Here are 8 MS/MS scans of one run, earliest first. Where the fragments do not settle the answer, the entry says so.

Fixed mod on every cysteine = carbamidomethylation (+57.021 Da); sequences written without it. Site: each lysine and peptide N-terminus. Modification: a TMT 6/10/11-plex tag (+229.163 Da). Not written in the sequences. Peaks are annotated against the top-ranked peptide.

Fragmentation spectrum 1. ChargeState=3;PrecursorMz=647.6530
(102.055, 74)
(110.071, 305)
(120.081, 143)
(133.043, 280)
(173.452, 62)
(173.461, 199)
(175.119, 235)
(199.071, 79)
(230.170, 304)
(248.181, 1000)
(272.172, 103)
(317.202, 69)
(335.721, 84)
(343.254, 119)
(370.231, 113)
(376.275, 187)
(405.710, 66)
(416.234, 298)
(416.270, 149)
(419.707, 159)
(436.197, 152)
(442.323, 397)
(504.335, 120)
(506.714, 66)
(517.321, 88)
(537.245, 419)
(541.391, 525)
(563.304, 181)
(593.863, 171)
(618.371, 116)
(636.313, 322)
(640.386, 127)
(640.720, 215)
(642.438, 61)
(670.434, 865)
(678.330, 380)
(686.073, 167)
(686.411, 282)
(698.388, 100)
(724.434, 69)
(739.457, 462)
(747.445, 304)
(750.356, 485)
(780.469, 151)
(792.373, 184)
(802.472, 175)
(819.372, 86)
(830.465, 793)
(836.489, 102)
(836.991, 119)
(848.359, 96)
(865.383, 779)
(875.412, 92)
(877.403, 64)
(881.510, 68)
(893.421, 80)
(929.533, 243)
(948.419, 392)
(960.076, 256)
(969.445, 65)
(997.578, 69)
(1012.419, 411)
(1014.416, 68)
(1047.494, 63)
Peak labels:
102.055: imm(E)
133.043: imm(C(cam))
175.119: y1
230.170: whole tag
343.254: b1
436.197: y3
442.323: b2
506.714: y8^2
537.245: y4
541.391: b3
636.313: y5
642.438: a4
670.434: b4
750.356: y6
802.472: a5
830.465: b5
848.359: y7-NH3
865.383: y7
929.533: b6
948.419: y8-CH4SO
1012.419: y8
1047.494: y9-CH4SO
Peptide call: LVVECVM(+15.99)N(+0.98)NVTCTR
Match confidence: strong

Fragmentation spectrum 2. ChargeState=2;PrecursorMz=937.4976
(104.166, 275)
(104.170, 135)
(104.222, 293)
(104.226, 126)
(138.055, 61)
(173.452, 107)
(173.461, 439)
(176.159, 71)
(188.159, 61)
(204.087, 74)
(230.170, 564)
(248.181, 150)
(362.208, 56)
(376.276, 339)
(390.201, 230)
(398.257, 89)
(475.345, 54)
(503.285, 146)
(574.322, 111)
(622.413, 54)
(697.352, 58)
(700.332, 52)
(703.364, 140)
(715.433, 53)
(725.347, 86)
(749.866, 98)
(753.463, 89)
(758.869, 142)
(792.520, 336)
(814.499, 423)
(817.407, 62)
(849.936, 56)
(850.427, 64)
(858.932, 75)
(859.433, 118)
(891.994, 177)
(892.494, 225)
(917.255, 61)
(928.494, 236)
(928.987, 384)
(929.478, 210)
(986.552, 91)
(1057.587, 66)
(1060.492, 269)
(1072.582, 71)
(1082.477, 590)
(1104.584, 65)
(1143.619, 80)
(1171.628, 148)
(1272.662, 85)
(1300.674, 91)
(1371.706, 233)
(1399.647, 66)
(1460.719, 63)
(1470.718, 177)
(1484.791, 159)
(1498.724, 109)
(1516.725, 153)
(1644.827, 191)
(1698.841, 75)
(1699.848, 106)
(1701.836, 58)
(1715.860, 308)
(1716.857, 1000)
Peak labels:
230.170: whole tag
362.208: a1
376.276: y1
390.201: b1
475.345: y2
503.285: b2
574.322: b3
622.413: y3
703.364: b4
792.520: y5
817.407: b5
928.494: prec-H2O^2
928.987: prec-NH3^2
986.552: y7
1057.587: y8
1082.477: b8
1171.628: y9
1300.674: y10
1371.706: y11
1399.647: b11
1470.718: a12
1484.791: y12
1498.724: b12
Peptide call: CLAENAGDVAFVK, carrying a sodium ion in place of a proton (+21.982 Da) at an undetermined site
Match confidence: strong

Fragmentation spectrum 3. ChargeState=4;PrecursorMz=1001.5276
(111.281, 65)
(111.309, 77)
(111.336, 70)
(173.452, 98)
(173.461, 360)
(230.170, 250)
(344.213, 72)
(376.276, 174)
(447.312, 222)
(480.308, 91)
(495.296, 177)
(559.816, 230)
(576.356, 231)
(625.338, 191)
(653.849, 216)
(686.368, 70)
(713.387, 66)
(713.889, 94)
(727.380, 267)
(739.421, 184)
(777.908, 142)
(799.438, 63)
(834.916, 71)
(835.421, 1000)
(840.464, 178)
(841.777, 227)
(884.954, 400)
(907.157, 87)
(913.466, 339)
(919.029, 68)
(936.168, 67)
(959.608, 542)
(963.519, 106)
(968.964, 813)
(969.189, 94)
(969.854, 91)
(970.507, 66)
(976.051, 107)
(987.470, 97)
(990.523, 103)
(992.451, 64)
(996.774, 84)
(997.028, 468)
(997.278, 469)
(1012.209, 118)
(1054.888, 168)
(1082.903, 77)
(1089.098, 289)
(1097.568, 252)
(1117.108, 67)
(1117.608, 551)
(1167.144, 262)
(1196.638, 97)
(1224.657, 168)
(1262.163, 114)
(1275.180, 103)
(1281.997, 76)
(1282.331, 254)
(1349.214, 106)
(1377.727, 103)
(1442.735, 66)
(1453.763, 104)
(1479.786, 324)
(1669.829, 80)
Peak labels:
230.170: whole tag
376.276: y1
447.312: y2
495.296: b4^2
559.816: b5^2
576.356: y3
625.338: b6^2
653.849: b7^2
727.380: b8^2
739.421: y4
777.908: b9^2
835.421: b10^2
840.464: y5
841.777: b16^3
884.954: b11^2
907.157: b18^3
913.466: b12^2
919.029: y12^2
936.168: b19^3
969.189: b20^3
976.051: y13^2
996.774: prec-H2O^4
997.028: prec-NH3^4
997.278: prec-NH3^4 isotope
1054.888: b22^3
1089.098: y15^2
1097.568: y7
1117.608: y16^2
1167.144: y17^2
1196.638: y8
1224.657: y18^2
1262.163: b16^2
1275.180: y19^2
1442.735: y22^2
1453.763: b8
1479.786: y11
1669.829: b10
Peptide call: CKLEEMGFTDVGPENKPVSVQETYEAK as its M+1 isotope
Match confidence: very strong

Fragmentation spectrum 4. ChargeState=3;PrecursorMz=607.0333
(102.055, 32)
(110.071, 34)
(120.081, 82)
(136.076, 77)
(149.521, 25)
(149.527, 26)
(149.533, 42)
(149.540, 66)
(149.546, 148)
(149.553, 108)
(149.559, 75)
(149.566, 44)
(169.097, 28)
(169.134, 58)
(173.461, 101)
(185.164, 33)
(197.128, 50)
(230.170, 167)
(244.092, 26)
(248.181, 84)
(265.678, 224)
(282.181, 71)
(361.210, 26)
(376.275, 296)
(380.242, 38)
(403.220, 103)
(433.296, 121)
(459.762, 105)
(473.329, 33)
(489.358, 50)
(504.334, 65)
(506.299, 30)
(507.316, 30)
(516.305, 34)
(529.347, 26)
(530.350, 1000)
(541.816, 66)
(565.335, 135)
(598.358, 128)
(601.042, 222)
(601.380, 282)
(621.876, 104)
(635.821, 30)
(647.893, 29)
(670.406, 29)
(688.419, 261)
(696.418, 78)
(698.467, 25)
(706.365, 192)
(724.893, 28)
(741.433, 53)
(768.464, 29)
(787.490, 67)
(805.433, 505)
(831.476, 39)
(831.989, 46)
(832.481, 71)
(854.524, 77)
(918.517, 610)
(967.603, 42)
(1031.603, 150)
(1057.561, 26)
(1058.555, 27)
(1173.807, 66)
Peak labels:
102.055: imm(E)
169.097: AP internal
230.170: whole tag
265.678: y3^2
376.275: y1
433.296: y2
530.350: y3
670.406: y5-H2O
688.419: y5
706.365: b4
741.433: b5-CH4SO
787.490: y6
805.433: b5
854.524: b6-CH4SO
918.517: b6
967.603: b7-CH4SO
1031.603: b7
Peptide call: M(+15.99)LSEVLLVSAPGK as its M+1 isotope
Match confidence: very strong

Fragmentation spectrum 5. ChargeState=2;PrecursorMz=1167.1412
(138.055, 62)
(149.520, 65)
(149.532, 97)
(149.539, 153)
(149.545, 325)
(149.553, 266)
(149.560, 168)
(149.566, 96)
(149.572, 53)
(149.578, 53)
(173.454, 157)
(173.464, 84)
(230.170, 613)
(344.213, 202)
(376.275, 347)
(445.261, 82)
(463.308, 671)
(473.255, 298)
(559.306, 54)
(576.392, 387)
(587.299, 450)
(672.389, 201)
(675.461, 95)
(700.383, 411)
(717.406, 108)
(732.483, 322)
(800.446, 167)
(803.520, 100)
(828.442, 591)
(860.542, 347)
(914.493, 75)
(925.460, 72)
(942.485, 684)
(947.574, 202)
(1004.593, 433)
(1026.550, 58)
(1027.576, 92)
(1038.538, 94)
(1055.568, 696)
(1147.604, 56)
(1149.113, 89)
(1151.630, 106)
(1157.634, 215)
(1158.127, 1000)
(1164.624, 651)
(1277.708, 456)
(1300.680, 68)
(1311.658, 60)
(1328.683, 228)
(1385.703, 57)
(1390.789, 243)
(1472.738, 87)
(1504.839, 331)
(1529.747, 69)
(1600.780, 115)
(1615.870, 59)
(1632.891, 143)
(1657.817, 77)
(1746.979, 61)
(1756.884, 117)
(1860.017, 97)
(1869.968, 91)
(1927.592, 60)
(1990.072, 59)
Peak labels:
230.170: whole tag
344.213: b1
376.275: y1
445.261: a2
463.308: y2
473.255: b2
559.306: a3
576.392: y3
587.299: b3
672.389: a4
675.461: y4
700.383: b4
732.483: y5
800.446: a5
803.520: y6
828.442: b5
860.542: y7
914.493: a6
925.460: b6-NH3
942.485: b6
947.574: y8
1004.593: y9
1027.576: a7
1038.538: b7-NH3
1055.568: b7
1147.604: y10-NH3
1151.630: b8-NH3
1157.634: prec-H2O^2
1158.127: prec-NH3^2
1164.624: y10
1277.708: y11
1300.680: a9
1311.658: b9-NH3
1328.683: b9
1385.703: b10
1390.789: y12
1472.738: b11
1504.839: y13
1529.747: b12
1615.870: y14-NH3
1632.891: y14
1657.817: b14
1756.884: b15
1860.017: y16
1869.968: b16
Peptide call: NENLQNLLCGSGAGVISK as its M+1 isotope
Match confidence: very strong

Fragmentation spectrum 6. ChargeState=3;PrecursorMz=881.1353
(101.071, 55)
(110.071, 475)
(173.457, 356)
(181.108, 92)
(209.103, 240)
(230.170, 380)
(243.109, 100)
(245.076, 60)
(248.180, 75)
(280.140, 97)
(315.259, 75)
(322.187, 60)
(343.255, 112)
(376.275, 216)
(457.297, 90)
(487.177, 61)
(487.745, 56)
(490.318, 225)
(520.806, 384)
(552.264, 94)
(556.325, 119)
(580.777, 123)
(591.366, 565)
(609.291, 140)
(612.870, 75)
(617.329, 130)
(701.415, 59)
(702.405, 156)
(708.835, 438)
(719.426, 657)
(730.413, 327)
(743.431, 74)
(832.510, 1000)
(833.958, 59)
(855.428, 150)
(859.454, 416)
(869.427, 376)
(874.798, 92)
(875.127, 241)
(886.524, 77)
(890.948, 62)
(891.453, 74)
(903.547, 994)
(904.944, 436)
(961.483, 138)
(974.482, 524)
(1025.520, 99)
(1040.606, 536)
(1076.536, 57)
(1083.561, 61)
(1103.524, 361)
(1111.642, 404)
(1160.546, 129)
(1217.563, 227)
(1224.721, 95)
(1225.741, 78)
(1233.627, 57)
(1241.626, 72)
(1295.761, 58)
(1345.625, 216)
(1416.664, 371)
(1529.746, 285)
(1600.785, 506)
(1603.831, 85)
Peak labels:
101.071: imm(Q)
110.071: imm(H)
181.108: AH-CO internal
209.103: AH internal
230.170: whole tag
243.109: GGQ internal
245.076: ED internal
280.140: AHA internal
315.259: a1
322.187: LAH internal
343.255: b1
376.275: y1
457.297: b2
490.318: y2
520.806: y7^2
556.325: y8^2
591.366: y3
612.870: y9^2
617.329: b3
701.415: y4-H2O
702.405: y4-NH3
719.426: y4
730.413: b4
832.510: y5
833.958: y14^2
859.454: b5
869.427: b14^2
874.798: prec-H2O^3
875.127: prec-NH3^3
886.524: y6-NH3
903.547: y6
904.944: b15^2
961.483: b16^2
974.482: b6
1025.520: b17^2
1040.606: y7
1103.524: b7
1111.642: y8
1160.546: b8
1217.563: b9
1224.721: y9
1295.761: y10
1345.625: b10
1416.664: b11
1529.746: b12
1600.785: b13
Peptide call: LNCIEDEGGQALAHALQTNK as its M+1 isotope
Match confidence: very strong

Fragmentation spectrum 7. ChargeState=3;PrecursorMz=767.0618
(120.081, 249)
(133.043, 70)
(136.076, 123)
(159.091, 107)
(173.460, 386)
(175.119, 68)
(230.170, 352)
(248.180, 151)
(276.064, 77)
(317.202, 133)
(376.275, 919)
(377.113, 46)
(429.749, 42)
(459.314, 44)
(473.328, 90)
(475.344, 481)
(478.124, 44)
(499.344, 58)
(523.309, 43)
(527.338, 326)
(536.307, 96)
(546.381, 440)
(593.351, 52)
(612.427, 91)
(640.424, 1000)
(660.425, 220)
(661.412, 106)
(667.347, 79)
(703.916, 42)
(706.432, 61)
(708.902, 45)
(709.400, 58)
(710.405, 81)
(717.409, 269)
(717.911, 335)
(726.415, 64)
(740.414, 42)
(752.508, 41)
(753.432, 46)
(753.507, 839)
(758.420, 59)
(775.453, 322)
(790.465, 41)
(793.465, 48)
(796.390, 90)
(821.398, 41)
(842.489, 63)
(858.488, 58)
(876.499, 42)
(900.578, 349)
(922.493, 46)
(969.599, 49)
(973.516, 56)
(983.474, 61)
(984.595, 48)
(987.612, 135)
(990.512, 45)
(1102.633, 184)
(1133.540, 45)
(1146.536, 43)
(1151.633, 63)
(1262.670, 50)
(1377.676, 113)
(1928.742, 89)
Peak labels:
120.081: imm(F)
133.043: imm(C(cam))
230.170: whole tag
276.064: DC internal
317.202: b1
376.275: y1
377.113: M(+15.99)N(+0.98)N internal
475.344: y2
478.124: SDCD internal
499.344: a3
527.338: b3
546.381: y3
612.427: a4
640.424: b4
660.425: y4
753.507: b5
758.420: y5-NH3
775.453: y5
858.488: y6-CH4SO
900.578: b6
922.493: y6
969.599: b7-H2O
973.516: y7-CH4SO
983.474: y15-NH3^2
987.612: b7
1102.633: b8
1133.540: y8-CH4SO
1262.670: b9
Peptide call: SPLIIFSDCDM(+15.99)N(+0.98)NAVK
Match confidence: weak
Other possibilities: SPLIIFSDCDM(+15.99)NN(+0.98)AVK (weak)
These differ only in where the modification sits.

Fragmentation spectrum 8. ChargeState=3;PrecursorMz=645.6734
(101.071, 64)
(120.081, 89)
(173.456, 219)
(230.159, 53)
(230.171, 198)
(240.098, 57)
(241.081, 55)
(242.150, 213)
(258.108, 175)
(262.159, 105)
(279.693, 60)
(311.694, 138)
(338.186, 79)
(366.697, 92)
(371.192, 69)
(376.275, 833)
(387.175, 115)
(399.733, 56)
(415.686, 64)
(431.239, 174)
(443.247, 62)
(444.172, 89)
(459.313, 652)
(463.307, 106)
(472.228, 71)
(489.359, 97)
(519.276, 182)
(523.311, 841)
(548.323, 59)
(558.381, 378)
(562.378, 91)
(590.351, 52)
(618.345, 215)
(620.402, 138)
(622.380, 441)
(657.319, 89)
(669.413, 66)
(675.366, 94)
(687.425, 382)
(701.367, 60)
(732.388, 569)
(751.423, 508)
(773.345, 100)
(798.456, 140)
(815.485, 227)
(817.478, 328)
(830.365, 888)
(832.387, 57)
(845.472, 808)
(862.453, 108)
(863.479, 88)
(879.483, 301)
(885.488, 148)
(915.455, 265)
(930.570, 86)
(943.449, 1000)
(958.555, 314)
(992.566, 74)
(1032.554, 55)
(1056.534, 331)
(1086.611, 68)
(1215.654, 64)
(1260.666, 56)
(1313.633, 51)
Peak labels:
101.071: imm(Q)
230.159: y2-CH4SO^2
230.171: whole tag
240.098: QE-H2O internal
242.150: LQ internal
258.108: QE internal
262.159: y2^2
279.693: y3-CH4SO^2
311.694: y3^2
371.192: LQE internal
376.275: y1
431.239: y5-H2O^2
459.313: y2-CH4SO
519.276: b3-H3PO4
523.311: y2
558.381: y3-CH4SO
618.345: b4-H3PO4
622.380: y3
675.366: b5-H3PO4
687.425: y4-CH4SO
732.388: b6-H3PO4
751.423: y4
773.345: b5
815.485: y5-CH4SO
830.365: b6
845.472: b7-H3PO4
862.453: y5-NH3
879.483: y5
915.455: a7
943.449: b7
958.555: b8-H3PO4
992.566: y6
1056.534: b8
1086.611: b9-H3PO4
1215.654: b10-H3PO4
1313.633: b10
Peptide call: GYS(+79.97)VGGLLQEVM(+15.99)K
Match confidence: very strong

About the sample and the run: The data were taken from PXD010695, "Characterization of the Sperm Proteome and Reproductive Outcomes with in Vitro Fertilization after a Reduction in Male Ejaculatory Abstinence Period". Species of origin: Homo sapiens. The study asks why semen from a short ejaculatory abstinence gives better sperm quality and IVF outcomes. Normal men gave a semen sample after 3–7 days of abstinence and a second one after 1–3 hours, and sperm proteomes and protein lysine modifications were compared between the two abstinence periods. Conditions of this sample: material: sperm from semen; clinical group: normal. Enzyme used for proteolysis: trypsin. Note that the data were acquired on Orbitrap Fusion with HCD fragmentation.